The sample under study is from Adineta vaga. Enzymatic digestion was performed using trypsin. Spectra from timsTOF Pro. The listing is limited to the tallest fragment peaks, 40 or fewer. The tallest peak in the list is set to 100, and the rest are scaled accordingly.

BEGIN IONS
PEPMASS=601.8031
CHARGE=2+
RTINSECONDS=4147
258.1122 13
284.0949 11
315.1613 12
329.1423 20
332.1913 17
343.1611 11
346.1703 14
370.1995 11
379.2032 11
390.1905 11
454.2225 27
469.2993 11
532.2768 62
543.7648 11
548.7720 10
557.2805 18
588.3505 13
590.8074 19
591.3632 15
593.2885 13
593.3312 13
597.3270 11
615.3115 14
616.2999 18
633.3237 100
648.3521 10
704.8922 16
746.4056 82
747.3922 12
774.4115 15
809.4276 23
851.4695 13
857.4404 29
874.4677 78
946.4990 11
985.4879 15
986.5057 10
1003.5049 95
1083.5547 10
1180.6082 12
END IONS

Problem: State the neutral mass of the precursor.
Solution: The expression (m/z − 1.00728) × 2 evaluates to 1201.592 Da.

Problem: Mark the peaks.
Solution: 315.1613 y3-NH3; 329.1423 b3; 332.1913 y3; 532.2768 y5; 557.2805 y10-H2O++; 593.2885 p-NH3++; 615.3115 y6-H2O; 616.2999 y6-NH3; 633.3237 y6; 746.4056 y7; 857.4404 y8-NH3; 874.4677 y8; 985.4879 y9-H2O; 1003.5049 y9

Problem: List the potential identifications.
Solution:
* AQEQLTEANAK | 99%

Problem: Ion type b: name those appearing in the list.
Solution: b3.

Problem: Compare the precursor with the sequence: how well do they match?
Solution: Expected m/z 601.8042; deviation -1.9 ppm.